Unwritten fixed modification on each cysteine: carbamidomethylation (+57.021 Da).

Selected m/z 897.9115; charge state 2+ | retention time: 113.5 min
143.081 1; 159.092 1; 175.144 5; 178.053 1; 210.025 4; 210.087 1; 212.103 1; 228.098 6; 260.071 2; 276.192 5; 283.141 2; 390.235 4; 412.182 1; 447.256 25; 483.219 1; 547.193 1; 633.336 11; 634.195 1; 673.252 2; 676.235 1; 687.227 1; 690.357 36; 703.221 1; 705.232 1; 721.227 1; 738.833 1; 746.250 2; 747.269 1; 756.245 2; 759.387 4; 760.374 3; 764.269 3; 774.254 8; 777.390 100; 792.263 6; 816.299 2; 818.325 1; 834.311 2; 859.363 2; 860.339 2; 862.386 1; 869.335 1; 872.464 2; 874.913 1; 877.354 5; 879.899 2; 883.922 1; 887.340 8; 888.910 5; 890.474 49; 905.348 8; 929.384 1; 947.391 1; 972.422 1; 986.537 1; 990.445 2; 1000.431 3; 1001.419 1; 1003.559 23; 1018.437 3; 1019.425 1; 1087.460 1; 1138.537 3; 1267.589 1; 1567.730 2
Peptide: TDSDSTSGPGDSLKNTGR
Confidence: uncertain
Other possibilities: none
Fragment ions: b(7)-H2O (676.235) | y(8)-H2O (872.464) | a(10) (877.354) | b(10)-H2O (887.340) | prec-H2O++ (888.910) | y(8) (890.474) | b(10) (905.348)

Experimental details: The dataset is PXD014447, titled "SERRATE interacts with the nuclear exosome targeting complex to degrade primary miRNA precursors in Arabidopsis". The sample derives from Arabidopsis thaliana. Co-immunoprecipitation with tagged NEXT complex subunits (ZCCHC8A, ZCCHC8B, RBM7) and SERRATE from Arabidopsis flowers was used to identify interaction partners, compared with control IPs in wild-type Col-0. The study tests whether SERRATE recruits the nuclear exosome targeting complex to degrade primary miRNA precursors. Peptides were produced with trypsin as the protease. Mass spectrometer: Q Exactive.